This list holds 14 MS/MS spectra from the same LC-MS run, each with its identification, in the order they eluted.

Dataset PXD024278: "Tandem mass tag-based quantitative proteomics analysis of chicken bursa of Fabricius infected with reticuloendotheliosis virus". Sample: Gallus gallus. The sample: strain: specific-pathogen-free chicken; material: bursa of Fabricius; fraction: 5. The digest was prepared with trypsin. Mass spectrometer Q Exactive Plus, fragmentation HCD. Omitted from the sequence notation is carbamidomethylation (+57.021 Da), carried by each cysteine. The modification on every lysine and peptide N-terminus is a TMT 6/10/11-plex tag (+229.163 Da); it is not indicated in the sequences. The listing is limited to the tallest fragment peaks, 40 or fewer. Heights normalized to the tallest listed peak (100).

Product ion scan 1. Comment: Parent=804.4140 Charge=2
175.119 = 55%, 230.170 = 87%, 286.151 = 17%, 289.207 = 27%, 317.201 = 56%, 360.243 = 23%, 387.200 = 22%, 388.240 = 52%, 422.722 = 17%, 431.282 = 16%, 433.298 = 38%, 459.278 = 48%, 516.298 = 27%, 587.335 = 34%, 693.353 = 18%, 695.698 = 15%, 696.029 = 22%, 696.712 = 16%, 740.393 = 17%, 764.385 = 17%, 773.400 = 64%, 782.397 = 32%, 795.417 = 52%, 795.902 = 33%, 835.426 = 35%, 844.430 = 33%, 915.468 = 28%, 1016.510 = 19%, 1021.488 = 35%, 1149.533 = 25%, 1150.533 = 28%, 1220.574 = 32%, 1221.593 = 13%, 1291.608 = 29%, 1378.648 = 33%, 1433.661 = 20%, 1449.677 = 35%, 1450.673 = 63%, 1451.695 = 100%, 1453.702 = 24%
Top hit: SAAGAGEAATTSTQR - confident
Modifications: only the fixed ones | Calculated mass: 1606.8114 Da | Share of listed intensity explained: 67% | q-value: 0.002 | Taxon: Gallus gallus | Neutral mass: 1606.813 Da | Order not fixed by the main ion series: G6-E7, T11-Q14
Ion assignments:
whole tag 230.170
b7 773.400
b1 317.201
y1 175.119
prec-H2O++ 795.417
b2 388.240
b3 459.278
y8 835.426
y10 1021.488
b5 587.335
prec-NH3++ 795.902
b8 844.430
y13 1220.574
y14 1291.608
y12 isotope 1150.533
b9 915.468
a1 289.207
b4 516.298
y12 1149.533
a2 360.243
y3-NH3 387.200
b10 1016.510
y6 693.353
y7 764.385
y2-NH3 286.151
a3 431.282

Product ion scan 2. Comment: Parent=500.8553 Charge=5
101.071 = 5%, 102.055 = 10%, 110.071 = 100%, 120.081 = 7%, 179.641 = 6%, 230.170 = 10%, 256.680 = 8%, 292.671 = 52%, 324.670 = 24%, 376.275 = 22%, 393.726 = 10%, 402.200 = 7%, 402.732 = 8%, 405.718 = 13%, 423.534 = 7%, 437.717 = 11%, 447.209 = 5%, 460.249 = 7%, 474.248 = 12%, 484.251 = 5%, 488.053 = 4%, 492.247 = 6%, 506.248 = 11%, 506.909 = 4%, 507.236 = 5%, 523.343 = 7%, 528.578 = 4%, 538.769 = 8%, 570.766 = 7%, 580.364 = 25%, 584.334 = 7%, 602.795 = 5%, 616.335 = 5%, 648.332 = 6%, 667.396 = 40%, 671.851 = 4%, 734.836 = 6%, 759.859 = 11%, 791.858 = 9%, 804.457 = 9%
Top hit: RM[+15.9949]DPEHEQAENIHSGFK with an M+1 precursor - confident
Modifications: oxidation on M2 | Calculated mass: 2498.2378 Da | Share of listed intensity explained: 70% | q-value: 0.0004 | Neutral mass: 2499.240 Da (M+1 peak) | Order not fixed by the main ion series: R1-D3, P4-E5
Ion assignments:
imm H 110.071
y4 667.396
y3 580.364
b3++ 324.670
y1 376.275
b5++ 437.717
b6++ 506.248
whole tag 230.170
imm E 102.055
y5-H2O++ 393.726
b11++ 791.858
y5 804.457
y5++ 402.732
y2 523.343
imm F 120.081
b7++ 570.766
b3-CH4SO 584.334
b8+++ 423.534
b10++ 734.836
b3 648.332
y9++ 616.335
b9+++ 447.209
imm Q 101.071
y10-NH3++ 671.851

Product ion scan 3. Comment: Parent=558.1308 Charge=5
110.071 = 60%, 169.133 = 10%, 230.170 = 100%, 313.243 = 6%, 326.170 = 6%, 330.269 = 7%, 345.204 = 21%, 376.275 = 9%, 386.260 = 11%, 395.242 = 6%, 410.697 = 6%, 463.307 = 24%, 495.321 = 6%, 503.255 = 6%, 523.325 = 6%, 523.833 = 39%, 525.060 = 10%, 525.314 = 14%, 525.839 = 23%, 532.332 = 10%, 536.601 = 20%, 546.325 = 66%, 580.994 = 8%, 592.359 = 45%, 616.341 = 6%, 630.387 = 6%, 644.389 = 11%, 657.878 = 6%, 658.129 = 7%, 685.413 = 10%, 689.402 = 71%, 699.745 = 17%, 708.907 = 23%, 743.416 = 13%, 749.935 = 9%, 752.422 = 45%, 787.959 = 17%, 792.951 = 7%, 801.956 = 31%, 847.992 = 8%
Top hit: SQTTSKPVESVHKPESK with an M+1 precursor - confident
Modifications: only the fixed ones | Calculated mass: 2784.6157 Da | Share of listed intensity explained: 72% | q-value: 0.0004 | Taxon: Gallus gallus | Neutral mass: 2785.618 Da (M+1 peak) | Order not fixed by the main ion series: S1-K6, P7-V8, P14-E15
Ion assignments:
whole tag 230.170
y4 689.402
b6++ 546.325
imm H 110.071
b10++ 752.422
y5++ 523.833
b11++ 801.956
y2 463.307
b9++ 708.907
y4++ 345.204
b13+++ 699.745
b10-H2O++ 743.416
b8++ 644.389
y8++ 685.413
y1 376.275
y9++ 749.935
y11++ 847.992
b11-H2O++ 792.951
y6+++ 395.242
int(PVE) 326.170
int(HK) 495.321

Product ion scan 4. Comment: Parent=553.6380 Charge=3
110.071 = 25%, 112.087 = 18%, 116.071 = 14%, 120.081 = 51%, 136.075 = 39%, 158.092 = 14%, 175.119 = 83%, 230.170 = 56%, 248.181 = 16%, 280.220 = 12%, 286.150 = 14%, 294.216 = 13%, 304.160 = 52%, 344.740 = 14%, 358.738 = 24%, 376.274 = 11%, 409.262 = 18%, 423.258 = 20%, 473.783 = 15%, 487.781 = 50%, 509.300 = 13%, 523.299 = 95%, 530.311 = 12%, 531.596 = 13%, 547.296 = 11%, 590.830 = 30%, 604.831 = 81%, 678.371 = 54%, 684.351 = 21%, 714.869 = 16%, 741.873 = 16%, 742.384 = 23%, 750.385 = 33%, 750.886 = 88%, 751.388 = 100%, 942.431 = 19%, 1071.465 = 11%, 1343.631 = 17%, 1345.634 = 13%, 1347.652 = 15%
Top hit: KEEEAYFQR with an M+1 precursor - confident
Modifications: only the fixed ones | Calculated mass: 1656.8877 Da | Share of listed intensity explained: 56% | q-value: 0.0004 | Taxon: Gallus gallus | Neutral mass: 1657.892 Da (M+1 peak) | Order not fixed by the main ion series: none
Ion assignments:
b5++ 523.299
y1 175.119
b6++ 604.831
whole tag 230.170
b7++ 678.371
imm F 120.081
b4++ 487.781
imm Y 136.075
b2++ 358.738
b8++ 742.384
y5 684.351
b3++ 423.258
y7 942.431
imm R-NH3 112.087
y2-NH3 286.150
y1-NH3 158.092
b1++ 294.216
y8 1071.465
prec-H2O+++ 547.296

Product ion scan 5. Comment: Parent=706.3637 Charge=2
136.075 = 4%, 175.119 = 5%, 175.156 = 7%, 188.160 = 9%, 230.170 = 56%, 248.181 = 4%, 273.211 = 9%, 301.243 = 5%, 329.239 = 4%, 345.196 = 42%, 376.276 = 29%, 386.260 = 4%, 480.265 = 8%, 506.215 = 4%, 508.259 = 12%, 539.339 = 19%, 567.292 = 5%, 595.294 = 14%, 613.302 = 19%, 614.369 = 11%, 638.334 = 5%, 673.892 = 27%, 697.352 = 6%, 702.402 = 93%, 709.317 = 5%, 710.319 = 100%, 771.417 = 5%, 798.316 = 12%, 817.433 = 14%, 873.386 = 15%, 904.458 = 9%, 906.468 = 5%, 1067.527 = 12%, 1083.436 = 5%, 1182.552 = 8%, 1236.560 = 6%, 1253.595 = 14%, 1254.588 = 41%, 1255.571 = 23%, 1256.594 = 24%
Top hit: DYSN[+0.9840]YYK - confident
Modifications: deamidation on N4 | Calculated mass: 1410.7073 Da | Share of listed intensity explained: 63% | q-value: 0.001 | Neutral mass: 1410.713 Da | Order not fixed by the main ion series: none
Ion assignments:
b4 710.319
y3 702.402
whole tag 230.170
b1 345.196
y1 376.276
y2 539.339
b5 873.386
b3 595.294
y4 817.433
b2 508.259
y6 1067.527
y5 904.458
a2 480.265
prec-H2O++ 697.352
a3 567.292
imm Y 136.075

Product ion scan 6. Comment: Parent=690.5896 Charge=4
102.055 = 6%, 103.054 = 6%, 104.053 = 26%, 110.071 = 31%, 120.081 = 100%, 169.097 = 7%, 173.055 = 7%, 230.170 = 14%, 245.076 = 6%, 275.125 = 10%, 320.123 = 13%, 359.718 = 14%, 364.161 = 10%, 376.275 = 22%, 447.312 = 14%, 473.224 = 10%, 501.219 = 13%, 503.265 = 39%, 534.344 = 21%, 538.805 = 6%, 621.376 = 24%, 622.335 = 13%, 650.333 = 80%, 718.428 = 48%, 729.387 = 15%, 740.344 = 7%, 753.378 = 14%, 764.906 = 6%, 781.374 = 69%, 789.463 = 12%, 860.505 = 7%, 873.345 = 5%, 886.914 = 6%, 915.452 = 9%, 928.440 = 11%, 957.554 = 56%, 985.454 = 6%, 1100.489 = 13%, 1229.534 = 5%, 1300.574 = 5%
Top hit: GSEFMFGDEAPEHHPAAPSSAK with an M+2 precursor - confident
Modifications: only the fixed ones | Calculated mass: 2756.3270 Da | Share of listed intensity explained: 95% | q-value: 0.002 | Taxon: Gallus gallus | Neutral mass: 2758.329 Da (M+2 peak) | Order not fixed by the main ion series: G1-E3, G7-D8, P11-H14
Ion assignments:
imm F 120.081
b4 650.333
b5 781.374
y8 957.554
y5 718.428
b3 503.265
imm H 110.071
imm M 104.053
y4 621.376
y1 376.275
y3 534.344
y12++ 729.387
y2 447.312
whole tag 230.170
y5++ 359.718
a5 753.378
a4 622.335
int(PEHH) 501.219
b8 1100.489
int(FGD) 320.123
y6 789.463
b6 928.440
int(PEH) 364.161
int(HH) 275.125
y16++ 915.452
int(AP) 169.097
y7 860.505
int(GD) 173.055
imm E 102.055
int(DE) 245.076
y9-H2O++ 538.805
y13++ 764.906
b10 1300.574
b9 1229.534

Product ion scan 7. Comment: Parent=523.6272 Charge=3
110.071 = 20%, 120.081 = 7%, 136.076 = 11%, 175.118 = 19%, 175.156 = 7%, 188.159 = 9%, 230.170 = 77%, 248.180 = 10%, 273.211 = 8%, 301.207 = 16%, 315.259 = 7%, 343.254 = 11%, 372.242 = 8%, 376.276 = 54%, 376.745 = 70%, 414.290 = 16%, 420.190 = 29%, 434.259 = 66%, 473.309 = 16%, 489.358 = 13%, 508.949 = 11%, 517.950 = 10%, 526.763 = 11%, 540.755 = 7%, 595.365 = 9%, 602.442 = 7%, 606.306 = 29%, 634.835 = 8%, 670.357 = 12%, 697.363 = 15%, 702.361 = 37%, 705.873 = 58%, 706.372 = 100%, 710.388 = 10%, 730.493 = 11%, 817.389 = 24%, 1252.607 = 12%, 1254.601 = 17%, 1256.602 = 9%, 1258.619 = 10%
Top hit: AATNDDQLLK and a sodium ion in place of a proton (+21.982 Da), position not fixed by the fragments - probable
Taxon: Gallus gallus | Neutral mass: 1567.860 Da
Ion assignments:
whole tag 230.170
y5++ 434.259
y1 376.276
b5 702.361
b1 301.207
y2 489.358
y4 730.493
prec-NH3+++ 517.950
a1 273.211
b2 372.242
y9++ 634.835
y3 602.442

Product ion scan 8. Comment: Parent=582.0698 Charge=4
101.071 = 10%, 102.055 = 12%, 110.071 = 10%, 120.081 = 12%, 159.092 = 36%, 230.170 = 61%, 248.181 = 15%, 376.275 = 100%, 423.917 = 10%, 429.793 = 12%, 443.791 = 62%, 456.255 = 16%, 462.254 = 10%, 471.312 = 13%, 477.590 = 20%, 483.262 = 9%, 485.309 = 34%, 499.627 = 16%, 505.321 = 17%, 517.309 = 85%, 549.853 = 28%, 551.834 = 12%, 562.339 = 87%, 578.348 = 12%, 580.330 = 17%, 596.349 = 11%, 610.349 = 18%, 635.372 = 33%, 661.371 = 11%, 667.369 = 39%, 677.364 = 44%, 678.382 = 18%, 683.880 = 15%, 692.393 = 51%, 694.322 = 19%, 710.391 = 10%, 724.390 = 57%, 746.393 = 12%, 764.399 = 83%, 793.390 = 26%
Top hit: KLGEM[+15.9949]WNNLSDGEK with an M+1 precursor - confident
Modifications: oxidation on M5 | Calculated mass: 2323.2451 Da | Share of listed intensity explained: 61% | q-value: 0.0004 | Taxon: Gallus gallus | Neutral mass: 2324.250 Da (M+1 peak) | Order not fixed by the main ion series: K1-E4
Ion assignments:
y1 376.275
y3 562.339
b5++ 517.309
y5 764.399
b4++ 443.791
whole tag 230.170
b8++ 724.390
y4 677.364
b7++ 667.369
imm W 159.092
b6++ 610.349
y2 505.321
y5-H2O 746.393
imm E 102.055

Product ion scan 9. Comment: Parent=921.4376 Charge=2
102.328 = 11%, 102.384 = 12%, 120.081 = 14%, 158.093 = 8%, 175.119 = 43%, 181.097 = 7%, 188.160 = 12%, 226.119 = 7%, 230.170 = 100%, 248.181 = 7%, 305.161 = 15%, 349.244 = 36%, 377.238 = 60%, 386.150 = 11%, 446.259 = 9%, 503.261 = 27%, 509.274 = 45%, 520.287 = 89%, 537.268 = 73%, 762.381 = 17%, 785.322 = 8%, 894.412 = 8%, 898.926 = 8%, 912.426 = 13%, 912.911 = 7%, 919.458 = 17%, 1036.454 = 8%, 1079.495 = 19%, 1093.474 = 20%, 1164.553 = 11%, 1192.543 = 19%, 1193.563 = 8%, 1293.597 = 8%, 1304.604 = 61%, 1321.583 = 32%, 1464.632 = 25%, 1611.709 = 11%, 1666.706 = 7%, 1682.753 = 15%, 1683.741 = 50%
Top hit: FCPQCGGGVEPTFR with an M+1 precursor - confident
Modifications: only the fixed ones | Calculated mass: 1839.8599 Da | Share of listed intensity explained: 81% | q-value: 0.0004 | Taxon: Gallus gallus | Neutral mass: 1840.861 Da (M+1 peak) | Order not fixed by the main ion series: P3-Q4, P11-F13
Ion assignments:
whole tag 230.170
y4 520.287
b2 537.268
y12 1304.604
b1 377.238
a2 509.274
y1 175.119
a1 349.244
b10 1321.583
y4-NH3 503.261
y13 1464.632
b8 1093.474
y10 1079.495
b9 1192.543
b4 762.381
y9 919.458
y2-NH3 305.161
imm F 120.081
prec-NH3++ 912.426
int(CPQ) 386.150
a9 1164.553
b7 1036.454
a10 1293.597
y1-NH3 158.093
int(PQ) 226.119

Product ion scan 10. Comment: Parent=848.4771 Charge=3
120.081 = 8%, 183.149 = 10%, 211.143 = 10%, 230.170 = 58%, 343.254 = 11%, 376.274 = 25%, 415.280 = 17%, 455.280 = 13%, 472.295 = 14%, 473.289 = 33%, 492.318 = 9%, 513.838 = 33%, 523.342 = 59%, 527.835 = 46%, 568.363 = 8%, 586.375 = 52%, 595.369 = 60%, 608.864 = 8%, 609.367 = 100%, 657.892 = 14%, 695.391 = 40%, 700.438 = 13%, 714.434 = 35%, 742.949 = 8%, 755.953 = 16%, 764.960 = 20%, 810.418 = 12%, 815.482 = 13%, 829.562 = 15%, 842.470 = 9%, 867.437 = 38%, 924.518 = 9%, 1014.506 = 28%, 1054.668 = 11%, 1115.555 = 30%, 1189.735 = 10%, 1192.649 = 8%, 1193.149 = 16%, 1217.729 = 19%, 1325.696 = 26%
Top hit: IEKPGAYPLTFGDGDFK with an M+1 precursor - confident
Modifications: only the fixed ones | Calculated mass: 2541.4088 Da | Share of listed intensity explained: 71% | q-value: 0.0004 | Taxon: Gallus gallus | Neutral mass: 2542.409 Da (M+1 peak) | Order not fixed by the main ion series: P4-G5, G14-D15
Ion assignments:
b7++ 609.367
y2 523.342
whole tag 230.170
b6++ 527.835
y4 695.391
y6 867.437
b9++ 714.434
y8 1115.555
y7 1014.506
y10 1325.696
y1 376.274
b10++ 764.960
b7 1217.729
b3++ 415.280
b10-H2O++ 755.953
b8++ 657.892
b2 472.295
y5 810.418
b6 1054.668
b1 343.254
int(PL) 211.143
int(PL-CO) 183.149
a7 1189.735
b13++ 924.518
b5++ 492.318
prec-NH3+++ 842.470
imm F 120.081

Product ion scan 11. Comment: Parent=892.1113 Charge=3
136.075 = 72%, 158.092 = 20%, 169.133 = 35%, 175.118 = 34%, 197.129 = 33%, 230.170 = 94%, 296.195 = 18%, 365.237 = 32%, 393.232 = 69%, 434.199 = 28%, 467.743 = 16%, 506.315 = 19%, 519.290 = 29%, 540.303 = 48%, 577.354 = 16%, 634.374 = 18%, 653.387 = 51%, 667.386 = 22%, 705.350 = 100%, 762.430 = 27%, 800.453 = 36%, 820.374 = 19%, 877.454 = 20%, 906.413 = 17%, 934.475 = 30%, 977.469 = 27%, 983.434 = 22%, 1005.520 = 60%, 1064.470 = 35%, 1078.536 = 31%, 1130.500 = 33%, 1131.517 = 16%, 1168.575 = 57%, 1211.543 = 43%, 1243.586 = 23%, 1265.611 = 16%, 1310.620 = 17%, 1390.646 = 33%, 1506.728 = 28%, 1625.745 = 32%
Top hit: YLAGQN[+0.9840]GAYPVVFSACQLASGDR - confident
Modifications: deamidation on N6 | Calculated mass: 2673.3060 Da | Share of listed intensity explained: 68% | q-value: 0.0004 | Taxon: Gallus gallus | Neutral mass: 2673.312 Da | Order not fixed by the main ion series: S14-A15, C16-A19, S20-D22
Ion assignments:
y13++ 705.350
whole tag 230.170
imm Y 136.075
b1 393.232
b8 1005.520
b9 1168.575
y11 1211.543
y10 1064.470
int(PV-CO) 169.133
y1 175.118
int(PV) 197.129
a1 365.237
b7 934.475
y4 434.199
y14 1506.728
b5 762.430
y1-NH3 158.092
b6 877.454
b2 506.315
int(PVV) 296.195
b4 634.374
y12 1310.620
y8 906.413
b10 1265.611
b3 577.354

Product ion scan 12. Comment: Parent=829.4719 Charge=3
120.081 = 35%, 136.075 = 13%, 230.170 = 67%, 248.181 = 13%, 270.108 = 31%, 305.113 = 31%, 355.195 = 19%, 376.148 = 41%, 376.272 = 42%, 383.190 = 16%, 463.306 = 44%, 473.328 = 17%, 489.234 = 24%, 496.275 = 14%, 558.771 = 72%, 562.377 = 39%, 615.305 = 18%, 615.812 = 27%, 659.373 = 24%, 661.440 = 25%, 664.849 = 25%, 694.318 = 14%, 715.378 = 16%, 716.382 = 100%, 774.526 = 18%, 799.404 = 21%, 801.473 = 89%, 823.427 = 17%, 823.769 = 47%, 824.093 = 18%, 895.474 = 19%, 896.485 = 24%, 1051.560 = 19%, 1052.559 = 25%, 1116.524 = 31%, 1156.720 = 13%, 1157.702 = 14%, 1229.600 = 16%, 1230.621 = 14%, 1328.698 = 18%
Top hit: EREEDIDLVPGDILVVSK with an M+2 precursor - confident
Modifications: only the fixed ones | Calculated mass: 2483.3889 Da | Share of listed intensity explained: 46% | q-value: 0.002 | Taxon: Gallus gallus | Neutral mass: 2485.394 Da (M+2 peak) | Order not fixed by the main ion series: E1-D7, P10-D12
Ion assignments:
b7++ 558.771
whole tag 230.170
y2 463.306
y1 376.272
y3 562.377
b7 1116.524
int(PGD) 270.108
b8++ isotope 615.812
b9++ 664.849
y4 661.440
b12++ 799.404
b8++ 615.305
y5 774.526
b9 1328.698
b8 1229.600
int(PGDI) 383.190
int(PGDIL) 496.275
y9 1156.720

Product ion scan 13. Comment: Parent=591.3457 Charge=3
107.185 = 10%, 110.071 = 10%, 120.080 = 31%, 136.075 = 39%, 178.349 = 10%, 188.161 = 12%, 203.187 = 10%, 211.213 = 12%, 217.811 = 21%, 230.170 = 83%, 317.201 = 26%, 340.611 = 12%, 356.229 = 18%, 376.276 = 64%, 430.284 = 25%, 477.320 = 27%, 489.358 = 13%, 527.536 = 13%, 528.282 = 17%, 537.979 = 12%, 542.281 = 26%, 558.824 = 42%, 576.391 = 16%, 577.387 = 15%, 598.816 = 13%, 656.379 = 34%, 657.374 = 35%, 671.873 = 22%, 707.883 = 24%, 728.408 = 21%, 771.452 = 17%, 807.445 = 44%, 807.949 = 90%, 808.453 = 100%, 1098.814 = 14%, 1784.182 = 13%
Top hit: SLPELYEIVTK with a sodium ion in place of a proton (+21.982 Da); the site is not settled - probable
Taxon: Gallus gallus | Neutral mass: 1771.015 Da
Ion assignments:
whole tag 230.170
y1 376.276
y7++ 558.824
imm Y 136.075
b4 656.379
y2 477.320
b1 317.201
b2 430.284
y9++ 671.873
y10++ 728.408
y3 576.391

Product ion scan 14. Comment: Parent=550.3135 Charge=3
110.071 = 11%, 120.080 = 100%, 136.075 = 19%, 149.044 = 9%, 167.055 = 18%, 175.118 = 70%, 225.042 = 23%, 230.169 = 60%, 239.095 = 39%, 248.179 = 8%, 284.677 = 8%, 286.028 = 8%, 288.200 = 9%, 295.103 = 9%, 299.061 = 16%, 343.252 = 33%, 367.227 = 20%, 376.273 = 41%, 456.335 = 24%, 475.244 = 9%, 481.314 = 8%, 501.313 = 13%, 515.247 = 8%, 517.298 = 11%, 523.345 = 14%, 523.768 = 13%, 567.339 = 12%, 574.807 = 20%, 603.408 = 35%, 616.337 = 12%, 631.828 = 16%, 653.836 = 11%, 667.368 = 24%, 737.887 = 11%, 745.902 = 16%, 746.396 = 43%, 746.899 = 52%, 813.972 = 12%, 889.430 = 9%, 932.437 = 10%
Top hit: LLFPPVDDNVLR with a sodium ion in place of a proton (+21.982 Da); the site is not settled - probable
Taxon: Gallus gallus | Neutral mass: 1647.919 Da
Ion assignments:
imm F 120.080
y1 175.118
whole tag 230.169
b3 603.408
b1 343.252
b2 456.335
y4 501.313
y9++ 523.768
y5 616.337
y11++ 653.836
y8-NH3 932.437
y2 288.200
y8++ 475.244
y9-NH3++ 515.247